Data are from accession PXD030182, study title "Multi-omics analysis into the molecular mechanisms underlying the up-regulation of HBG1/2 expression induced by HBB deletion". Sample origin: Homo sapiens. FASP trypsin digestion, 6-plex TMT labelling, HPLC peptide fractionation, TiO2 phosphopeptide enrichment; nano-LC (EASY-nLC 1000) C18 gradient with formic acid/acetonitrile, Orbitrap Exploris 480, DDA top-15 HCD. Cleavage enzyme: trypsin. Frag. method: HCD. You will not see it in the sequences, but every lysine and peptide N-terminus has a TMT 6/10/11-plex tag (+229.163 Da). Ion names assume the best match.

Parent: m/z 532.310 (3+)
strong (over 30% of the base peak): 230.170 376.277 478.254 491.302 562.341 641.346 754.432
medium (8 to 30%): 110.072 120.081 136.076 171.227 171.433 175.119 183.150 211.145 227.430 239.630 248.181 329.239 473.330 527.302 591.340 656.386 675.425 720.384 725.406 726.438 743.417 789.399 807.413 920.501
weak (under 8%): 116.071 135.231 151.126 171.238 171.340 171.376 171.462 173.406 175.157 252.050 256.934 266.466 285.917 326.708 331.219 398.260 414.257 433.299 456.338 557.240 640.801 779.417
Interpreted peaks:
m/z 376.277: y_1 +K
m/z 491.302: y_2 +D
m/z 562.341: y_3 +A
m/z 675.425: y_4 +I
m/z 331.219: b_1 +T
m/z 478.254: b_2 +M[+15.9949]
m/z 591.340: b_3 +L
m/z 720.384: b_4 +E
m/z 807.413: b_5 +S
m/z 920.501: b_6 +L
m/z 414.257: b_2-CH4SO
m/z 656.386: b_4-CH4SO
m/z 743.417: b_5-CH4SO
m/z 789.399: b_5-H2O
m/z 779.417: a_5
m/z 230.170: cleaved tag
Call: TM[+15.9949]LESLIADK
Assignment confidence: 99%
Formula: C64[13C]8H125N13[15N]2O22S
Cleavages seen: 9 of 9
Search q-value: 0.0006